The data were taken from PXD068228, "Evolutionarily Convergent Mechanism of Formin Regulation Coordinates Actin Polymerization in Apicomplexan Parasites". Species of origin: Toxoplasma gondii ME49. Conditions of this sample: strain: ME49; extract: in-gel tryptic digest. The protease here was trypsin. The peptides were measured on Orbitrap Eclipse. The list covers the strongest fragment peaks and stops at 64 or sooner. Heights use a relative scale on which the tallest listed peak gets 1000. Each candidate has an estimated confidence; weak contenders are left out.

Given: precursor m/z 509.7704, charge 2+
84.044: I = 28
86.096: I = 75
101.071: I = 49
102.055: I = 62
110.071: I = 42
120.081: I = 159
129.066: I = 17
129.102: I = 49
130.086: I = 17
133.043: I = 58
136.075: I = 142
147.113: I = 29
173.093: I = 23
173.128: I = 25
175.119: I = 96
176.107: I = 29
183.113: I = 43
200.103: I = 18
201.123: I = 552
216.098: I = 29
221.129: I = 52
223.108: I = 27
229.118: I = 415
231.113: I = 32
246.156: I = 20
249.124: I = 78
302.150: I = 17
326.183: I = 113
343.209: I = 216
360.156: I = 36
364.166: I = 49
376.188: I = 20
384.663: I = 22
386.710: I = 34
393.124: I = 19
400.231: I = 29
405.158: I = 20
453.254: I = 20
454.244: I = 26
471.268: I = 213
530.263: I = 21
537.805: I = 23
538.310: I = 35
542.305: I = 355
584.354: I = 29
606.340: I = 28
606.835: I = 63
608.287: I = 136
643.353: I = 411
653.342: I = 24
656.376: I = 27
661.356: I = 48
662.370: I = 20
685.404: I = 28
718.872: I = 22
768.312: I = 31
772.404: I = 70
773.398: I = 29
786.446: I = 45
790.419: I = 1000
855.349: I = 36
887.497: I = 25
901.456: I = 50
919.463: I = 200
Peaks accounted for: y1 at 175.12 | y2 at 246.16 | y3 at 343.21 | y4 at 471.27 | y5 at 542.31 | y6 at 643.35 | y7 at 790.42 | y8 at 919.46 | b2 at 229.12 | b3 at 376.19 | y3-NH3 at 326.18 | y4-NH3 at 454.24 | y7-H2O at 772.40 | y7-H2O++ at 386.71 | y8-H2O at 901.46 | b5-H2O at 530.26 | a2 at 201.12 | internal-TA at 173.09 | internal-AQ at 200.10 | internal-FT-CO at 221.13 | internal-FT-H2O at 231.11 | internal-FT at 249.12 | E-H2O immonium at 84.04 | Q immonium at 101.07 | E immonium at 102.06 | F immonium at 120.08
Suggested sequence: VEFTAQPAR (99%)
Chemical formula: C45H71N13O14; Calculated monoisotopic mass: 1017.5243 Da; Precursor error: +1.9 ppm; Backbone bonds with an ion: 8 of 8; Protein match: RNA recognition motif-containing protein (TGME49_209850, S8GUL9); Position in protein: 287-295; Order not shown by the fragments: none